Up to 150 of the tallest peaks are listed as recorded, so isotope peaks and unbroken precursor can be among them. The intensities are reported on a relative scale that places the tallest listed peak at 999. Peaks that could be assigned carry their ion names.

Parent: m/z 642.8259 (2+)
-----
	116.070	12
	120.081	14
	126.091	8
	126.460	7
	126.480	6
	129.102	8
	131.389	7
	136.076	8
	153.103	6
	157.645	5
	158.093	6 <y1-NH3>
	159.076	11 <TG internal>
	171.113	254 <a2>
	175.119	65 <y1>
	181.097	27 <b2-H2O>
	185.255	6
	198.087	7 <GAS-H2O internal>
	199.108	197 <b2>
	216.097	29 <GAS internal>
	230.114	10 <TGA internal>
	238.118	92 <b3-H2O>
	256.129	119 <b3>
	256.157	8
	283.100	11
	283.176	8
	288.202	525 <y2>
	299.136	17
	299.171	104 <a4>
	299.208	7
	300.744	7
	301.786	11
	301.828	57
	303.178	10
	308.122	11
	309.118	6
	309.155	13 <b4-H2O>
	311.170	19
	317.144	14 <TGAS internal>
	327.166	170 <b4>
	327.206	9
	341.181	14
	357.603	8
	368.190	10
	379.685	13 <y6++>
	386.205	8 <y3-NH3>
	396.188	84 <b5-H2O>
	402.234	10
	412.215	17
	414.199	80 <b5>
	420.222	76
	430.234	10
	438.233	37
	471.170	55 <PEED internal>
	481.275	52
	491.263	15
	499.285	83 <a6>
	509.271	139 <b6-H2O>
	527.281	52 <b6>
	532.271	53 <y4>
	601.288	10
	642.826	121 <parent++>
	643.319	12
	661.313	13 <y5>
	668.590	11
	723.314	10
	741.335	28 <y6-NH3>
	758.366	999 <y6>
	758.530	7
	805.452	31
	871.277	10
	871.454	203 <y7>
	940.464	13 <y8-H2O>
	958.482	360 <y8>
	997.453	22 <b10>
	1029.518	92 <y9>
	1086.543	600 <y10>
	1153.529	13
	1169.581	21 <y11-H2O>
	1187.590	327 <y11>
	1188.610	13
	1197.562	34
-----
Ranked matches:
- PTGASLPEEDIR - 0.99
Mods: none | Molecular formula: C54H89N15O21 | Calculated mass: 1283.6357 Da | Error: +1.2 ppm | Explained intensity: 88% | Bonds covered: 10 of 11 | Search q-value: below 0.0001 | From protein: Glutamate pyruvate transaminase (SMACR_06144, A0A8S8ZJI5) | Position in protein: 236-247 | Organism: Sordaria macrospora | Observed mass: 1283.637 Da | Order taken from the database: E9-D10

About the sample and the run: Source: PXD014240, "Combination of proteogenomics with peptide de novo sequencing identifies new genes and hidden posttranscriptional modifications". This one is from Sordaria macrospora. Sample details: strain: R19027 (wild type); genotype: wild type; genome: PRJNA391581; material: mycelium; time: 7 days; medium: BMM liquid medium; method: trypsin digestion, pH 8. The protease used was trypsin.